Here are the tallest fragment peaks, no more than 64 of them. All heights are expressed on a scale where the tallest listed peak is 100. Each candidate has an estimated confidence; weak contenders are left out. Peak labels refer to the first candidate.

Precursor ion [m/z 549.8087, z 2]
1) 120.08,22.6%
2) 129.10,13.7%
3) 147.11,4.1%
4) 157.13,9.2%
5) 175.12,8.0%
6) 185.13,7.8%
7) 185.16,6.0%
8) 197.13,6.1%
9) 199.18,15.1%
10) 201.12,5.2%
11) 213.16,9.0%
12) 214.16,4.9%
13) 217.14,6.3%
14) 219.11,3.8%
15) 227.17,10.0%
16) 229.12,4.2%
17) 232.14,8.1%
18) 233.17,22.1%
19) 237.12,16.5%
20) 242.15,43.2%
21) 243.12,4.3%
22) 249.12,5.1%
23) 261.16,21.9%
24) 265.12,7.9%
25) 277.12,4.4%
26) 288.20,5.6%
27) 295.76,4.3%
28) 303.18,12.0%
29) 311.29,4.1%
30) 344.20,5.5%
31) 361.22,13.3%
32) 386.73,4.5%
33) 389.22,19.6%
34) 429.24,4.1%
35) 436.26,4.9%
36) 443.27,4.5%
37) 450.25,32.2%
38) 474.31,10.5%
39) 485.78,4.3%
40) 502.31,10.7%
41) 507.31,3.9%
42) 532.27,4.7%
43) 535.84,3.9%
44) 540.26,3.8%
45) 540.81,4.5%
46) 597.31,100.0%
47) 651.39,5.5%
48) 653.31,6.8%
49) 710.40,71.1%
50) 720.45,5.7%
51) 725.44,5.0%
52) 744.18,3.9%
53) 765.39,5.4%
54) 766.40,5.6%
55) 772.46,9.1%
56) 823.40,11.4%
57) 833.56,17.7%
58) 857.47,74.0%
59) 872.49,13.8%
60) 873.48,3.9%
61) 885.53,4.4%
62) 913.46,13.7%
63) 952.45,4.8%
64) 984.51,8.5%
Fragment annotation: 175.12 -> y1 +R | 232.14 -> y2 +G | 303.18 -> y3 +A | 450.25 -> y4 +F | 597.31 -> y5 +F | 710.40 -> y6 +L | 857.47 -> y7 +F | 429.24 -> y7^2 | 485.78 -> y8^2 +I | 242.15 -> b3 +GAI | 389.22 -> b4 +F | 502.31 -> b5 +L | 214.16 -> a3 | 361.22 -> a4 | 474.31 -> a5 | 540.81 -> precursor-H2O^2 | 157.13 -> int(AI-CO) | 185.13 -> int(AI) | 219.11 -> int(FA) | 233.17 -> int(IF-CO) | 261.16 -> int(IF) | 120.08 -> immonium F
Peptide call: GAIFLFFAGR
Confidence: high, 99%
Mods: none
Formula: C55H79N13O11
Calculated monoisotopic mass: 1097.6022 Da
Matched intensity: 63%
Cleavages seen: 8 of 9

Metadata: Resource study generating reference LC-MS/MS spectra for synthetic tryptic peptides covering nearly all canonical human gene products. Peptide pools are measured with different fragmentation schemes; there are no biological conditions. Conditions of this sample: run type: standard. Spectra were acquired by HCD fragmentation. Material: synthetic peptides.